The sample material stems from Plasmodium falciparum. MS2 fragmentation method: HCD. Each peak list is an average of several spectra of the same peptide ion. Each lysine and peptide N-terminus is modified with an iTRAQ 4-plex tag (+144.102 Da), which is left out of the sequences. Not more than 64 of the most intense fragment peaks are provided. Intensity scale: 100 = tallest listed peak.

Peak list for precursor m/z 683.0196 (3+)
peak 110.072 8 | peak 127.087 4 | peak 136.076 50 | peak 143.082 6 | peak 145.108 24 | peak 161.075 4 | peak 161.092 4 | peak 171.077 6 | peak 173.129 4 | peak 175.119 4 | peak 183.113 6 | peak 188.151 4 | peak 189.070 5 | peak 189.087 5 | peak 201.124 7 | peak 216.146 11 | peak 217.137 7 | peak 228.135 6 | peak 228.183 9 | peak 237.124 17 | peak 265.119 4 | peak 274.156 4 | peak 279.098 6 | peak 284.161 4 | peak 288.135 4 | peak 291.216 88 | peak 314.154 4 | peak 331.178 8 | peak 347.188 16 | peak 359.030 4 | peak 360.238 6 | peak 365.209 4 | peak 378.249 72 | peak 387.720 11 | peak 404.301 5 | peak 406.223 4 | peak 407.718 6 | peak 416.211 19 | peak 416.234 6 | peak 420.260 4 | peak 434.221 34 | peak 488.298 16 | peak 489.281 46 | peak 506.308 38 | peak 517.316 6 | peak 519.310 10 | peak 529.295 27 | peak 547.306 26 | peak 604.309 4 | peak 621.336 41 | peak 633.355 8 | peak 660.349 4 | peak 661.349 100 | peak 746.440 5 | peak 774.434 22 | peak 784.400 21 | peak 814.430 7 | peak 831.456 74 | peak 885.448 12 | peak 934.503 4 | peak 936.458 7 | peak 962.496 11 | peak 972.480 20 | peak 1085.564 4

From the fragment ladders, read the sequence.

The precursor m/z of 683.0196 at charge 3+ translates to a neutral mass of 2046.037 Da.

Series: y; read from: C-terminus; start: water plus a proton (19.018):
y1 291.216: +272.198 = K(+144.10)
y2 378.249: +87.033 = S
y3 506.308: +128.059 = Q
y4 621.336: +115.028 = D
y5 784.400: +163.064 = Y
y6 885.448: +101.048 = T
y7 972.480: +87.032 = S
y8 1085.564: +113.084 = L/I
Final y -> MH+: 961.48 = a gap, not read here

Reading the b ions from the N-terminus, with a proton (1.007) as the start:
b1 216.146: +215.139 = A with the terminal +144.10
b2 347.188: +131.042 = M
b3 434.221: +87.033 = S
b4 547.306: +113.085 = L/I
b5 661.349: +114.043 = N
b6 774.434: +113.085 = L/I
b7 831.456: +57.022 = G
b8 962.496: +131.040 = M

The matching peptide is AMSLNLGMLSTYDQSK; 2046.037 Da is its calculated mass. The steps do not tell L from I, so the letters chosen there are not shown by the ladders.

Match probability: 99%
Peak assignments: imm(Y) (136.08) | tag ion (145.11) | internal GM-28 (161.08) | internal ST-28 (161.09) | internal ST-18 (171.08) | internal SL-28 (173.13) | internal SL-18 (183.11) | a1 (188.15) | internal GM (189.07) | internal ST (189.09) | internal SL (201.12) | b1 (216.15) | internal LN (228.14) | internal TY-28 (237.12) | internal TY (265.12) | internal YD (279.10) | y1 (291.22) | b2 (347.19) | y2-18 (360.24) | y2 (378.25) | a3 (406.22) | b3-18 (416.21) | b3 (434.22) | y3-18 (488.30) | y3-17 (489.28) | y3 (506.31) | a4 (519.31) | b4-18 (529.30) | b4 (547.31) | y4-17 (604.31) | y4 (621.34) | a5 (633.36) | b5 (661.35) | a6 (746.44) | b6 (774.43) | y5 (784.40) | b7-17 (814.43) | b7 (831.46) | y6 (885.45) | a8 (934.50) | b8 (962.50) | y7 (972.48) | y8 (1085.56)